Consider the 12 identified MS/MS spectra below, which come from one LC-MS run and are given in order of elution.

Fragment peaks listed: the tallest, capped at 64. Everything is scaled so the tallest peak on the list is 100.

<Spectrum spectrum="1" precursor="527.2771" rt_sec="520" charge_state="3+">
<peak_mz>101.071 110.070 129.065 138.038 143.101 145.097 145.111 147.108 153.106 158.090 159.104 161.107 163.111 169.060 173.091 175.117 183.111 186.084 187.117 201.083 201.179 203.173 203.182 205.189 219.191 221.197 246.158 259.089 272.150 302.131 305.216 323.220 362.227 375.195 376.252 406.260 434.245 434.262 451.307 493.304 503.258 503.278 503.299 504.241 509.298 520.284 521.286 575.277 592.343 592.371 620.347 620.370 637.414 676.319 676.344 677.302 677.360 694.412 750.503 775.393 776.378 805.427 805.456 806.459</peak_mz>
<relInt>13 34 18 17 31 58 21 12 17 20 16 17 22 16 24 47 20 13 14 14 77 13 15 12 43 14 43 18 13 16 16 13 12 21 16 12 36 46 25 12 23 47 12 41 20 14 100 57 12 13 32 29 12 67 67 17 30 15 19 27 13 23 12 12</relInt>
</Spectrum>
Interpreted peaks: 101.071 immonium Q, 158.090 y1-NH3, 175.117 y1, 246.158 y2, 302.131 int TAE, 375.195 y3, 406.260 a1, 434.262 b1, 503.278 b2-H2O, 504.241 y4, 521.286 b2, 575.277 y5, 592.371 a3, 620.347 b3, 676.319 y6, 775.393 y7, 805.427 b5
Peptide: [+304.2054]-ESVGQVTAEEAR [very high, 99%]

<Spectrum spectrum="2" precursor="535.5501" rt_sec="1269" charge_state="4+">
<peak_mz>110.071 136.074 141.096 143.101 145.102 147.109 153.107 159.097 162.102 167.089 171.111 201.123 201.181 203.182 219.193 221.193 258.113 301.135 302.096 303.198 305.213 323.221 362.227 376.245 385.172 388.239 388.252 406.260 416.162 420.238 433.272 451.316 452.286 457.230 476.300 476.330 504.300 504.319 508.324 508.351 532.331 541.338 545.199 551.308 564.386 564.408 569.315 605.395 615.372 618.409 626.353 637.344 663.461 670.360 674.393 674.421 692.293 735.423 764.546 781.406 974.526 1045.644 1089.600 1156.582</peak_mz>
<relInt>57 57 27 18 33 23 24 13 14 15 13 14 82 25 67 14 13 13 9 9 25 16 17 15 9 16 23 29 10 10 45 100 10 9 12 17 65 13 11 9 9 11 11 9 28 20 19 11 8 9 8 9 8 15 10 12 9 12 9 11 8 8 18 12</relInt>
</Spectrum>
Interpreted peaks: 110.071 immonium H, 136.074 immonium Y, 302.096 int ADD, 305.213 intact tag, 385.172 int PTAD, 406.260 b1, 451.316 y1, 541.338 a2, 551.308 b2-H2O, 564.408 y2, 569.315 b2, 663.461 y3, 670.360 b3, 735.423 y11++
Peptide: [+304.2054]-TYTPTADDIGHVLK[+304.2054] [high, 90%]

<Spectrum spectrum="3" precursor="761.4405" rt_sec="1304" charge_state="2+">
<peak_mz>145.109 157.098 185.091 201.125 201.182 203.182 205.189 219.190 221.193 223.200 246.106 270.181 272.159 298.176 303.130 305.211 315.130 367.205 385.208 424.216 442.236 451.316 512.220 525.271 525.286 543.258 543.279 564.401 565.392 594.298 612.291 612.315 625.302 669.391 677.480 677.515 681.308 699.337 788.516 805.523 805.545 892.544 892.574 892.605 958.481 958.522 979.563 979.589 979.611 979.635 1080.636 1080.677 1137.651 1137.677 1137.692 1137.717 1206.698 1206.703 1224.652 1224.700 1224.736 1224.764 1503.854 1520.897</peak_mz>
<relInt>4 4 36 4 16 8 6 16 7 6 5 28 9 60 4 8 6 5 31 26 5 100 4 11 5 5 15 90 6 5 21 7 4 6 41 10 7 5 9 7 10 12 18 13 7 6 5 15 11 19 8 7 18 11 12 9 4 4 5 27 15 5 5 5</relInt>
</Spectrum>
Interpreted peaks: 157.098 a2, 185.091 b2, 201.125 int LS, 246.106 int SGT, 270.181 a3, 272.159 int ALS, 298.176 b3, 303.130 int SSQ, 305.211 intact tag, 367.205 b4-H2O, 385.208 b4, 424.216 b5-H2O, 442.236 b5, 451.316 y1, 525.271 b6-H2O, 543.279 b6, 564.401 y2, 612.291 b7-H2O, 669.391 y10++, 677.480 y3, 699.337 b8-H2O, 788.516 y4-NH3, 805.545 y4, 892.574 y5, 958.481 b10, 979.611 y6, 1080.636 y7, 1137.677 y8, 1206.698 y9-H2O, 1224.700 y9
Peptide: [+42.0106]-AALSGTSSQIIK[+304.2054] [very high, 99%]

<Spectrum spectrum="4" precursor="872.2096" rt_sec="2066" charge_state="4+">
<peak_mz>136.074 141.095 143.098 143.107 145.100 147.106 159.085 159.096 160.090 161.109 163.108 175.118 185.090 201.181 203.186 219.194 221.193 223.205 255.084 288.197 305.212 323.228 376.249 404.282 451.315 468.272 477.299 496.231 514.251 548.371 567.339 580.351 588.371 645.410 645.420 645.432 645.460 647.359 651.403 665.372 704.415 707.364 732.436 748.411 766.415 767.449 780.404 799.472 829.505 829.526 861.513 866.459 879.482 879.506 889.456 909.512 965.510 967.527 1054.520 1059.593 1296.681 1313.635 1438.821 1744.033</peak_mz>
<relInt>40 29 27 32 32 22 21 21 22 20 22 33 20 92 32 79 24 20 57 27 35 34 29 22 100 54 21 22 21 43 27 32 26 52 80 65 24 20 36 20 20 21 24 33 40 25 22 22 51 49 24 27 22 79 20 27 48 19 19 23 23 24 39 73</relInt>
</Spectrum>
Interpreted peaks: 305.212 intact tag, 376.249 b1, 451.315 y1, 477.299 b2, 548.371 y2, 645.420 y3, 647.359 b4-H2O, 665.372 b4, 748.411 b5-H2O, 766.415 b5, 829.505 y5, 879.506 b6, 1059.593 y7
Peptide: [+304.2054]-ATTSTISTNDSSLASTITELQETPSPPK[+304.2054] [high, 90%]

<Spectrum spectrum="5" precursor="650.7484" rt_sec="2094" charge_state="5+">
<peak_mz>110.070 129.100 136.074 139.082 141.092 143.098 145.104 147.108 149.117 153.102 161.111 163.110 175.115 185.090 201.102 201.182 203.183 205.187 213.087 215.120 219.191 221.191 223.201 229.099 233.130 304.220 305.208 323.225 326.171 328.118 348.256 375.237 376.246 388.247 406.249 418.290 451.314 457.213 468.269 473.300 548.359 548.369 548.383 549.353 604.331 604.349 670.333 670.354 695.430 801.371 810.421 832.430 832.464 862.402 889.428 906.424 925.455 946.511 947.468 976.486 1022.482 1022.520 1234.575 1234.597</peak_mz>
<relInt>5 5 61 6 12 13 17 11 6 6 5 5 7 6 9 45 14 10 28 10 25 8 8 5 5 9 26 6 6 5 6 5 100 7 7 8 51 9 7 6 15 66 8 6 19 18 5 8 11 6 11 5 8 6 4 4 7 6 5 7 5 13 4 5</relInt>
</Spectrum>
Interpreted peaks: 136.074 immonium Y, 326.171 int PDL, 348.256 a1, 376.246 b1, 451.314 y1, 473.300 b2, 548.369 y2, 604.349 b3, 695.430 y3, 810.421 int DFK[+304.2054]D, 832.464 b5, 946.511 b6
Peptide: [+304.2054]-APMIDNPDFK[+304.2054]DDPDLYVFPK[+304.2054] [high, 90%]

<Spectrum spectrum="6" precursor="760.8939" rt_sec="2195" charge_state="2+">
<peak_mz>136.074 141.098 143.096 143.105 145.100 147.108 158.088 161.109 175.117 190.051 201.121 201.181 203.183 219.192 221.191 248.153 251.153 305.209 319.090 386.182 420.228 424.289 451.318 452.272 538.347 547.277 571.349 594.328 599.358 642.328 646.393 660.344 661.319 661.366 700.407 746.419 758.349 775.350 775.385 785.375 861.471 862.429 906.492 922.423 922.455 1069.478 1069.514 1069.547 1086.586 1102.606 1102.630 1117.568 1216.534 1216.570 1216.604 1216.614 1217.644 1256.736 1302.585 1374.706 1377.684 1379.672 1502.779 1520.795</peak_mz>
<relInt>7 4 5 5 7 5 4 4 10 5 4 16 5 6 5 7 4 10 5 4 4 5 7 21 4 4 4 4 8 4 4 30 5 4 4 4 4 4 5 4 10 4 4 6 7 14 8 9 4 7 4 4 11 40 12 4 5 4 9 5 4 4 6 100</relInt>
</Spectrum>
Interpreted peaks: 175.117 y1, 386.182 y3-NH3, 424.289 a1, 571.349 a2, 599.358 b2, 642.328 y6-H2O, 660.344 y6, 746.419 b3, 758.349 y7-NH3, 922.423 y8, 1069.514 y9
Peptide: [+304.2054]-FFFDLGSNNR [very high, 98%]

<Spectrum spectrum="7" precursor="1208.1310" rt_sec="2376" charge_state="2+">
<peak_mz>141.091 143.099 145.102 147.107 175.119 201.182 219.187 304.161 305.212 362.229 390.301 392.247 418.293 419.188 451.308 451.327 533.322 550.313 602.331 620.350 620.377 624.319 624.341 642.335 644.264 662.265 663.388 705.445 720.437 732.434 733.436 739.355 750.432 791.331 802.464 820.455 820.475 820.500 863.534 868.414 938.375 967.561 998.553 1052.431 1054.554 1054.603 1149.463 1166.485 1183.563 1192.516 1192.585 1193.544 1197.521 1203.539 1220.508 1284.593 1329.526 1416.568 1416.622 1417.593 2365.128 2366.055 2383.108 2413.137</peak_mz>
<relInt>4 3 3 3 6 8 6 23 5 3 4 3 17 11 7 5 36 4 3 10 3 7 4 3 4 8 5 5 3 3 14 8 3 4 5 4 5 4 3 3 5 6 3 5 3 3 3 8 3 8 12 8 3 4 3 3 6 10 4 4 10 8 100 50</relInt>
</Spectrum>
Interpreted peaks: 305.212 intact tag, 392.247 b1, 451.327 y1, 550.313 b3, 663.388 b4, 750.432 b5, 868.414 y12-NH3++
Peptide: [+304.2054]-STGISLYYEMSDEALK[+304.2054] [high, 90%]

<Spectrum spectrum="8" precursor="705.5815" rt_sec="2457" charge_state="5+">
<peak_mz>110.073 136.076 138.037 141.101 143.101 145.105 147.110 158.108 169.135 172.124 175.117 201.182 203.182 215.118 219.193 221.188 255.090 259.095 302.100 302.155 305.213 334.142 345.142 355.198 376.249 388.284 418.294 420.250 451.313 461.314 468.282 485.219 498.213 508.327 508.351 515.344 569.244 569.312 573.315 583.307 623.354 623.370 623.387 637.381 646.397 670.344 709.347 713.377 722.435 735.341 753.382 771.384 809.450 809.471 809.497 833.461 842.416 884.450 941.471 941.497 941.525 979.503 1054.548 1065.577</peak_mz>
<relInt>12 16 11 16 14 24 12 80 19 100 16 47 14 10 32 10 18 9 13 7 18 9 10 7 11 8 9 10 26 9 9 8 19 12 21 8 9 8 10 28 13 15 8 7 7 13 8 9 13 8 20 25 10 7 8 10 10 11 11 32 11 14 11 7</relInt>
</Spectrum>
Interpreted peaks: 136.076 immonium Y, 302.100 int DAD, 305.213 intact tag, 334.142 int FDA, 451.313 y1, 468.282 b1, 508.351 y2, 583.307 b2, 623.370 y3, 670.344 b3, 722.435 y4, 753.382 b4-H2O, 771.384 b4, 809.471 y5, 884.450 b5, 941.497 b6
Peptide: [+304.2054]-YDSTLGIFDADVK[+304.2054]PVGEDAISVDGK[+304.2054] [high, 90%]

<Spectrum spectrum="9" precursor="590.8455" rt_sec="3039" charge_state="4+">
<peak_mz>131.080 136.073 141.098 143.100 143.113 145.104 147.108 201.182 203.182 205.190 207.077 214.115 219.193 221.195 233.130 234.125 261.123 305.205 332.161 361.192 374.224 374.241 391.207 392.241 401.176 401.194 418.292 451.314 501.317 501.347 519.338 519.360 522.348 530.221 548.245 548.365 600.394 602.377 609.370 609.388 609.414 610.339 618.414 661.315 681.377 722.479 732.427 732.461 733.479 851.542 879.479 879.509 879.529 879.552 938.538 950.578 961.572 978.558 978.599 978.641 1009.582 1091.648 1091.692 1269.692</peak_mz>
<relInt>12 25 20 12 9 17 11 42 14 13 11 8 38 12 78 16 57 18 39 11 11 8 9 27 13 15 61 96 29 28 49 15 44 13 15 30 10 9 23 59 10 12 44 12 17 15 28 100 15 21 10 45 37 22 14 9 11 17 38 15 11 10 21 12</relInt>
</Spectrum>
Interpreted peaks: 136.073 immonium Y, 233.130 int PY-CO, 261.123 int PY, 332.161 int PYA, 418.292 b1, 451.314 y1, 519.338 b2, 522.348 y2, 600.394 b3-H2O, 609.388 y3, 618.414 b3, 661.315 int PYASEL, 722.479 y4, 732.427 y11-H2O++, 732.461 b4, 879.529 b5, 938.538 y6, 961.572 b6-NH3, 978.599 b6, 1009.582 y7, 1091.692 b7, 1269.692 y9
Peptide: [+304.2054]-LTVNFVLPYASELSAK[+304.2054] [very high, 99%]

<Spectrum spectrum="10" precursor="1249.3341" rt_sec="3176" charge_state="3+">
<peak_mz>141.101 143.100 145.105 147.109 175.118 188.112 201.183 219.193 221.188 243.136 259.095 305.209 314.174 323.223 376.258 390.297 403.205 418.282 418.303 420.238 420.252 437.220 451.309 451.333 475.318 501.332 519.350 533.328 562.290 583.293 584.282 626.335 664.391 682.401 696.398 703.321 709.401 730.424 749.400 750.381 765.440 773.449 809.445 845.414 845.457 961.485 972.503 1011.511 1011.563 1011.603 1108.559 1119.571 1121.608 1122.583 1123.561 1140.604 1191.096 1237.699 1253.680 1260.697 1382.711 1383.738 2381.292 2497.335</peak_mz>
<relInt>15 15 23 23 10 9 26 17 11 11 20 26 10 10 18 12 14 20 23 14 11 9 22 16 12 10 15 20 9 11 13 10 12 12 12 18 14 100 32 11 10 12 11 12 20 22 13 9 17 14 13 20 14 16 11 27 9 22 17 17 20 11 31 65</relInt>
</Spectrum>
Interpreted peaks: 305.209 intact tag, 390.297 a1, 418.303 b1, 501.332 b2-H2O, 519.350 b2, 664.391 b3-H2O, 682.401 b3, 709.401 y3, 765.440 b4-H2O, 773.449 y8++, 1011.563 b6, 1122.583 b7-H2O, 1140.604 b7, 1253.680 b8, 1382.711 b9
Peptide: [+304.2054]-LTYTLDEIEGPFEVSSDGTVK[+304.2054]FEEK[+304.2054] [high, 90%]

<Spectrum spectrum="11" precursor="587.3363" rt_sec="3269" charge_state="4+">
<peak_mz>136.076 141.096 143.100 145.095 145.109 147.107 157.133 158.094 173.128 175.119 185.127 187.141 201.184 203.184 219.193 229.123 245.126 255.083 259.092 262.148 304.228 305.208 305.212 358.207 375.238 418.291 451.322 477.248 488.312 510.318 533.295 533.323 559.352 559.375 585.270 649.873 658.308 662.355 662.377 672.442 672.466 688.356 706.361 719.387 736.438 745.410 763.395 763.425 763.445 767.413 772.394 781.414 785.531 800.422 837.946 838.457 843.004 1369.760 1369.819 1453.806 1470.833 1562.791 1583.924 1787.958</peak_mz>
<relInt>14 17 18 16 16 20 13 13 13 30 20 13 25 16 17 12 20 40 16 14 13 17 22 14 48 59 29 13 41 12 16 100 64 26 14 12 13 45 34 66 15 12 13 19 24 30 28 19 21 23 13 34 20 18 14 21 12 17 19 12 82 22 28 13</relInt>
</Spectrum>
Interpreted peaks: 157.133 int LA-CO, 158.094 y1-NH3, 175.119 y1, 185.127 int LA, 245.126 y2-NH3, 262.148 y2, 305.212 intact tag, 358.207 y3-NH3, 375.238 y3, 418.291 b1, 488.312 y4, 533.323 b2, 559.352 y5, 649.873 y11++, 662.377 b3, 672.442 y6, 745.410 b4-H2O, 763.425 b4, 772.394 b11-H2O++, 781.414 b11++, 785.531 y7, 837.946 b12++, 843.004 y15++, 1453.806 y13-NH3, 1470.833 y13, 1583.924 y14, 1787.958 b13
Peptide: [+304.2054]-LDETLTANRNEILALLSR [very high, 99%]

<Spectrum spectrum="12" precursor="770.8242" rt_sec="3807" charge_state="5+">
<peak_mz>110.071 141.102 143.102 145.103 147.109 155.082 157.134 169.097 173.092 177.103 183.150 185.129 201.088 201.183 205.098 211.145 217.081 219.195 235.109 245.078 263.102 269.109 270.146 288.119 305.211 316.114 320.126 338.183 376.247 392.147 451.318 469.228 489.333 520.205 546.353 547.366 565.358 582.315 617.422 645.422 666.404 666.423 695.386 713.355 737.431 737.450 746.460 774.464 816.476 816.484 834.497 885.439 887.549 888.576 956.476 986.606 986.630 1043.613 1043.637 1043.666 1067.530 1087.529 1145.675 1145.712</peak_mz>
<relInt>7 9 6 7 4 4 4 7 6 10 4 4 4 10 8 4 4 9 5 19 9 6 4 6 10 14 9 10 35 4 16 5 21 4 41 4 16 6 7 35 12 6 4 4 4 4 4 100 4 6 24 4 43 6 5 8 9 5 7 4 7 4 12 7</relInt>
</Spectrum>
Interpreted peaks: 110.071 immonium H, 141.102 int PA-CO, 155.082 int AT-H2O, 157.134 int AI-CO, 169.097 int PA, 173.092 int AT, 177.103 int GF-CO, 183.150 int PL-CO, 185.129 int AI, 201.088 int EA, 205.098 int GF, 211.145 int PL, 217.081 int DE-CO, 235.109 int FD-CO, 245.078 int DE, 263.102 int FD, 270.146 int TPA, 288.119 int TAD, 305.211 intact tag, 316.114 int DEA, 320.126 int GFD, 338.183 int SLH, 376.247 b1, 392.147 int FDE, 451.318 y1, 489.333 b2, 546.353 b3, 565.358 y2, 645.422 b4, 666.404 y3, 737.450 y4, 774.464 b5, 816.484 y5-H2O, 834.497 y5, 887.549 b6, 1043.637 b8, 1145.675 y8
Peptide: [+304.2054]-AIGVELVGFDEAIATADFISLHMPLTPATNK[+304.2054] [high, 90%]

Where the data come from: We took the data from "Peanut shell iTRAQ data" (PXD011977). The material is from Arachis hypogaea. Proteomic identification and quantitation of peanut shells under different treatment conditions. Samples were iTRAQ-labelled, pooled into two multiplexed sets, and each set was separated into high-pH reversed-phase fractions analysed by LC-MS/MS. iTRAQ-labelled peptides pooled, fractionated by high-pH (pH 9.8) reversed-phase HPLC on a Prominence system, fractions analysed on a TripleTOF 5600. Sample details: run type: fraction series; material: shell; extract: high-pH reversed-phase peptide fraction; itraq channels: mixed treatment conditions. The digestion used trypsin. Data acquired on TripleTOF 5600.